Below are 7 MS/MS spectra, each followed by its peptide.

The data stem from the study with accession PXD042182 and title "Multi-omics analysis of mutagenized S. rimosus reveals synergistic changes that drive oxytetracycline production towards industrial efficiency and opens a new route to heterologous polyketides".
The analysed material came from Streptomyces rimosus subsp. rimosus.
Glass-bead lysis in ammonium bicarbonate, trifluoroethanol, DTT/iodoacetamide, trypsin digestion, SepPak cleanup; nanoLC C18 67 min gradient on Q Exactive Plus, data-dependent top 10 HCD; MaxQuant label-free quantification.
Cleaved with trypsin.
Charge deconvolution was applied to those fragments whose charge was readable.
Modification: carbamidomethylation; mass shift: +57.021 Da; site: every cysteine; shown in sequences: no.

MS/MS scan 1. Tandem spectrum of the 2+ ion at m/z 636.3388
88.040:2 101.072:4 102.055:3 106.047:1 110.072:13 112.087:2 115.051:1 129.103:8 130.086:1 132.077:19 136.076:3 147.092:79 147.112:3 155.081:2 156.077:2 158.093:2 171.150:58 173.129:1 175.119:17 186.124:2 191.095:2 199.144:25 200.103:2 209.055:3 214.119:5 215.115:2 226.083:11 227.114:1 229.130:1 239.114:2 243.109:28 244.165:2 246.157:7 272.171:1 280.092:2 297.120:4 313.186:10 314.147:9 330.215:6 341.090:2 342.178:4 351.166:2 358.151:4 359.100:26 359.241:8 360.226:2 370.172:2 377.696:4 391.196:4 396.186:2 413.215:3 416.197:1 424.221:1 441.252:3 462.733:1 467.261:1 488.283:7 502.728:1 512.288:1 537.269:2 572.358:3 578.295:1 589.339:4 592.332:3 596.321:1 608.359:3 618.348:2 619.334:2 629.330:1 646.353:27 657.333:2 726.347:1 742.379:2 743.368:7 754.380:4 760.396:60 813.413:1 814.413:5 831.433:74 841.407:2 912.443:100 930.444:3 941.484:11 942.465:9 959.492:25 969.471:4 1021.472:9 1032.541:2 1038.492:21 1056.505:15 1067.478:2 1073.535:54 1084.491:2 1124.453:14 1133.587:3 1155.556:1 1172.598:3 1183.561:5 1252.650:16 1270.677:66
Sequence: VVNQANGTELAR
ID confidence: very strong
Assignments: 831.433 [y8]; 760.396 [y7]; 171.150 [a2]; 1073.535 [y10]; 243.109 [internal NQ]; 646.353 [y6]; 959.492 [y9]; 199.144 [b2]; 175.119 [y1]; 1056.505 [y10-NH3]; 941.484 [y9-H2O]; 313.186 [b3]; 942.465 [y9-NH3]; 314.147 [internal NQA]; 359.241 [y3]; 246.157 [y2]; 743.368 [y7-NH3]; 488.283 [y4]; 214.119 [internal VN]; 814.413 [y8-NH3]; 342.178 [internal VNQ]; 101.072 [imm(Q)]; 441.252 [b4]; 102.055 [imm(E)]; 413.215 [internal VNQA]; 1172.598 [y11]; 742.379 [y7-H2O]; 215.115 [internal NQ-CO]; 186.124 [internal VN-CO]; 158.093 [y1-NH3]; 200.103 [internal QA]; 537.269 [y10²⁺]; 112.087 [imm(R-NH3)]; 629.330 [y6-NH3]; 512.288 [b5]; 424.221 [b4-NH3]; 578.295 [y11-NH3²⁺]; 229.130 [y2-NH3]

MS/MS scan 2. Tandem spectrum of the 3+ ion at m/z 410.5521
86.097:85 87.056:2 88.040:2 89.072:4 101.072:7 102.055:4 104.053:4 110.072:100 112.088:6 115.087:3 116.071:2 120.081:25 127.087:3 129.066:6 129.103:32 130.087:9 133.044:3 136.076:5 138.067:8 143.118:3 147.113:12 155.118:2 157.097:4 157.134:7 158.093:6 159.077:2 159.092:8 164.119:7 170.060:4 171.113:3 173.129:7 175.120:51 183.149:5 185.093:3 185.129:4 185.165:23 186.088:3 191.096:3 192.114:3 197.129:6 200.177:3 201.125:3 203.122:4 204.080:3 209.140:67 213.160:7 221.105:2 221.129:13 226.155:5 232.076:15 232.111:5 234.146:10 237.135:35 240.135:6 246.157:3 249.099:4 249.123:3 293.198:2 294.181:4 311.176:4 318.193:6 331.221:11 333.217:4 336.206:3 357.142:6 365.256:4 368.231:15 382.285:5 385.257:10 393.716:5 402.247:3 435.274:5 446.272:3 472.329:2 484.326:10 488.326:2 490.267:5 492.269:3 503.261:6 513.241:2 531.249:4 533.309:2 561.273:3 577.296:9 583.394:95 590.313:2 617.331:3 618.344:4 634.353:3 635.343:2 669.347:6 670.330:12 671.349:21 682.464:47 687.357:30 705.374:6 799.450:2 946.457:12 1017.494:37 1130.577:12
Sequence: VLACVPSGDRR
ID confidence: very strong
Assignments: 86.097 [imm(L/I)]; 175.120 [y1]; 1017.494 [y9]; 687.357 [y6]; 185.165 [a2]; 946.457 [y8]; 1130.577 [y10]; 670.330 [y6-NH3]; 331.221 [y2]; 213.160 [b2]; 158.093 [y1-NH3]; 357.142 [internal PSGD]; 669.347 [y6-H2O]; 112.088 [imm(R-NH3)]; 393.716 [y7²⁺]; 133.044 [imm(C(cam))]; 513.241 [internal PSGDR]; 88.040 [imm(D)]

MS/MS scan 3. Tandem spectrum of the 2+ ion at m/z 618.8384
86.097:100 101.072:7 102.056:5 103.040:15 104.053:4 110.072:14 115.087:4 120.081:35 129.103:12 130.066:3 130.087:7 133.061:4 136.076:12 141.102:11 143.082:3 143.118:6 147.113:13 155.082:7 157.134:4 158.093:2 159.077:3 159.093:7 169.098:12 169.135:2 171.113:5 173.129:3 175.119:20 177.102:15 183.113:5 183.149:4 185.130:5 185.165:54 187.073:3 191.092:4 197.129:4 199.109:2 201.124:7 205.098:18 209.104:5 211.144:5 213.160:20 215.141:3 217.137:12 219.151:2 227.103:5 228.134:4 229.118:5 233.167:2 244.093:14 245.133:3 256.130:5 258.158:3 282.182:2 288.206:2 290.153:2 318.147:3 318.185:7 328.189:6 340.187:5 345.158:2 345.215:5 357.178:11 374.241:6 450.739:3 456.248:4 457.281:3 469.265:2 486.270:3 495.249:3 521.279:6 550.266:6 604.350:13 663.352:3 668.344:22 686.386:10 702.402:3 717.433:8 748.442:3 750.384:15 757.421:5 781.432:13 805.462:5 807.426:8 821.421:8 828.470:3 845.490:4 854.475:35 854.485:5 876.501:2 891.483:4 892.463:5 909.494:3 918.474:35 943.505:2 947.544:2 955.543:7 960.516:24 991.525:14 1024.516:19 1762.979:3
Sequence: VLDQIFM(+15.99)NLK
ID confidence: very strong
Assignments: 86.097 [imm(L/I)]; 185.165 [a2]; 120.081 [imm(F)]; 960.516 [y8-CH4SO]; 668.344 [y5]; 213.160 [b2]; 1024.516 [y8]; 604.350 [y5-CH4SO]; 781.432 [y6]; 147.113 [y1]; 129.103 [y1-H2O]; 357.178 [internal LDQ]; 717.433 [y6-CH4SO]; 101.072 [imm(Q)]; 130.087 [y1-NH3]; 374.241 [y3]; 521.279 [y4]; 328.189 [b3]; 892.463 [y7-NH3]; 104.053 [imm(M)]; 845.490 [y7-CH4SO]; 456.248 [b4]; 457.281 [y4-CH4SO]; 909.494 [y7]

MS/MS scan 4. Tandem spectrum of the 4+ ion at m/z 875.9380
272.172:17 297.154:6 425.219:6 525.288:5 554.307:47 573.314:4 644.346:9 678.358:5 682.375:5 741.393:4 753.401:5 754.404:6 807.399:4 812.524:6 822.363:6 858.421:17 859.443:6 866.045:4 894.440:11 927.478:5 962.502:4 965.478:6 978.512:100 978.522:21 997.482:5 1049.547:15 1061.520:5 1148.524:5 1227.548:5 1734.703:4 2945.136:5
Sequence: MKAELAGPGADKQAIEGGQASQGQQAPQAQPGQPR
ID confidence: strong
Assignments: 978.512 [y9]; 554.307 [y5]; 272.172 [y2]; 1049.547 [y10]; 644.346 [b6]; 425.219 [internal QQAP]; 525.288 [y10²⁺]; 1061.520 [b22-NH3²⁺]; 997.482 [b21-NH3²⁺]; 753.401 [y7]; 682.375 [y6]; 962.502 [b20²⁺]; 741.393 [b15²⁺]; 573.314 [b5]

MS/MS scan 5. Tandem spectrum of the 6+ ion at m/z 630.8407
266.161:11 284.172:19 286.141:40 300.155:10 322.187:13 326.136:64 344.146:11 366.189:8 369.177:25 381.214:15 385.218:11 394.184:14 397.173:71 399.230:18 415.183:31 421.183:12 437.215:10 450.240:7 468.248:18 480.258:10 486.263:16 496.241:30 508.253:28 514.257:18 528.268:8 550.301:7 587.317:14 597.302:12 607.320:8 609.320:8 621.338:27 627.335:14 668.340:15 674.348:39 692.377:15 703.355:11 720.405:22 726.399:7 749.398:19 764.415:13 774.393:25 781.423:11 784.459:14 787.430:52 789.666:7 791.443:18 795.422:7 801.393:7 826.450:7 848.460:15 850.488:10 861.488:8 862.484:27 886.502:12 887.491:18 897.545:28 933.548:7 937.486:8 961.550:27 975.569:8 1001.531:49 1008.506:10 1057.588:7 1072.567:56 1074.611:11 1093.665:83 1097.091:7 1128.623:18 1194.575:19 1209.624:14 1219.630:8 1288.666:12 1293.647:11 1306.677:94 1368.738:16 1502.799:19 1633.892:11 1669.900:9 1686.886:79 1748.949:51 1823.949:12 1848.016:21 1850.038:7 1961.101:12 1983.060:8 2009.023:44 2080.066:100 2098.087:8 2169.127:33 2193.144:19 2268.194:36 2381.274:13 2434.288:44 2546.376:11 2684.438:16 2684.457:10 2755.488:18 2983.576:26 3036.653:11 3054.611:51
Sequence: EVDAVLVADIAHIAGLIAGGAHPSPVPHADVISTTTHK
ID confidence: very strong
Assignments: 2080.066 [y21]; 1306.677 [y12]; 1686.886 [y16]; 397.173 [b4-H2O]; 326.136 [b3-H2O]; 1072.567 [y10]; 787.430 [y7]; 3054.611 [y31]; 1001.531 [y9]; 2009.023 [y20]; 2434.288 [y25]; 286.141 [internal VDA]; 674.348 [y6]; 415.183 [b4]; 496.241 [b5-H2O]; 2983.576 [y30]; 284.172 [y2]; 2193.144 [y22]; 1502.799 [y14]; 514.257 [b5]; 2755.488 [y28]; 2684.438 [y27]; 486.263 [y4]; 381.214 [internal PSPV]; 627.335 [b6]; 1209.624 [y11]; 587.317 [y5]; 322.187 [internal IAH]; 421.183 [internal PHAD]; 886.502 [y8]; 1823.949 [y17]; 1288.666 [y12-H2O]; 344.146 [b3]; 385.218 [y3]; 266.161 [y2-H2O]; 1633.892 [y33²⁺]; 300.155 [internal ADI]; 437.215 [internal DIAH]; 609.320 [b6-H2O]; 528.268 [y10-NH3²⁺]; 726.399 [b7]; 795.422 [y15²⁺]

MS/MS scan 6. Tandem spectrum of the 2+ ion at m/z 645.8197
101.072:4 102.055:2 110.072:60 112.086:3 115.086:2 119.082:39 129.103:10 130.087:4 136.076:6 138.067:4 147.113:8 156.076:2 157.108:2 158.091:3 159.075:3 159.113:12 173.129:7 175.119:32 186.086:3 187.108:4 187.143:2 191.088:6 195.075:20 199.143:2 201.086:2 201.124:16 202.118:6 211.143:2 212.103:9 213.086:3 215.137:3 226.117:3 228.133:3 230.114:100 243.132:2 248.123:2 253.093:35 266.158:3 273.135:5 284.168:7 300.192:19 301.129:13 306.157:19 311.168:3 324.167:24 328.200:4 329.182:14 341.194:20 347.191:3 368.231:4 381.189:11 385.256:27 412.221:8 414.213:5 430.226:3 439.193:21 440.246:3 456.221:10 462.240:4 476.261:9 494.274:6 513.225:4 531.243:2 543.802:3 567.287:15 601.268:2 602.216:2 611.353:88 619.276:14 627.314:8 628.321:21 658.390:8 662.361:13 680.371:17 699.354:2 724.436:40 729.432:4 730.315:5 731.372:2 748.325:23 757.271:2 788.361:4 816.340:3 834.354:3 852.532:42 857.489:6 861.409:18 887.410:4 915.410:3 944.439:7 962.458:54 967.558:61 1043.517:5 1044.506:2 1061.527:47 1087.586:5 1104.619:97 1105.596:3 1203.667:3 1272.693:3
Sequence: TQVTIEYDGHK
ID confidence: very strong
Assignments: 230.114 [b2]; 110.072 [imm(H)]; 962.458 [y8]; 1061.527 [y9]; 324.167 [y3-NH3]; 748.325 [y6]; 439.193 [y4-NH3]; 341.194 [y3]; 861.409 [y7]; 329.182 [b3]; 456.221 [y4]; 129.103 [y1-H2O]; 212.103 [b2-H2O]; 412.221 [b4-H2O]; 147.113 [y1]; 944.439 [y8-H2O]; 202.118 [a2]; 136.076 [imm(Y)]; 730.315 [y6-H2O]; 1043.517 [y9-H2O]; 101.072 [imm(Q)]; 130.087 [y1-NH3]; 311.168 [b3-H2O]; 430.226 [b4]; 213.086 [b2-NH3]; 102.055 [imm(E)]; 601.268 [y5-H2O]; 1044.506 [y9-NH3]

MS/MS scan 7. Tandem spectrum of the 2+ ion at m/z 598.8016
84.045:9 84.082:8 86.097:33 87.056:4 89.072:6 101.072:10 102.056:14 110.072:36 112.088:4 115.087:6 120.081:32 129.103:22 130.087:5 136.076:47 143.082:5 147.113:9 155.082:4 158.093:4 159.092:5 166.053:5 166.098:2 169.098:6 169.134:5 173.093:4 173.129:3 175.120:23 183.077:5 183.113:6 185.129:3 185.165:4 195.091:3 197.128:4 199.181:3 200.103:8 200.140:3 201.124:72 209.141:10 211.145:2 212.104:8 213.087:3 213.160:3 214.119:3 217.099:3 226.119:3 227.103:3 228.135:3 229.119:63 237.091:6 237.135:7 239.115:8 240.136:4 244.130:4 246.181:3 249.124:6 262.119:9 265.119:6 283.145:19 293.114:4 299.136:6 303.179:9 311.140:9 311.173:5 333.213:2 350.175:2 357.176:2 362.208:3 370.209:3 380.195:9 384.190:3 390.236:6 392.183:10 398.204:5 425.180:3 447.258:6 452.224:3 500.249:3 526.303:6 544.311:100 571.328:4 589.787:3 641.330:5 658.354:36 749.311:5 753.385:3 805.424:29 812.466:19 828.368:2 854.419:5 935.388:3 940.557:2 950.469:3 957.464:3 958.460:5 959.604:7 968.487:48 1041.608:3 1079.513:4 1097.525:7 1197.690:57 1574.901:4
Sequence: VEYFNPGGSVK
ID confidence: very strong
Assignments: 544.311 [y6]; 201.124 [a2]; 229.119 [b2]; 968.487 [y9]; 136.076 [imm(Y)]; 658.354 [y7]; 120.081 [imm(F)]; 805.424 [y8]; 129.103 [y1-H2O]; 283.145 [internal YF-CO]; 102.056 [imm(E)]; 392.183 [b3]; 84.045 [imm(E-H2O)]; 147.113 [y1]; 311.140 [internal YF]; 262.119 [internal FN]; 84.082 [imm(K-NH3)]; 212.104 [internal NP]; 1097.525 [y10]; 265.119 [internal EY-CO]; 526.303 [y6-H2O]; 447.258 [y5]; 299.136 [internal PGGS]; 390.236 [y4]; 641.330 [y7-NH3]; 398.204 [internal PGGSV]; 130.087 [y1-NH3]; 244.130 [internal GSV]; 1079.513 [y10-H2O]; 155.082 [internal PG]; 293.114 [internal EY]; 87.056 [imm(N)]; 226.119 [internal GSV-H2O]; 425.180 [internal YFN]; 246.181 [y2]; 950.469 [y9-H2O]; 333.213 [y3]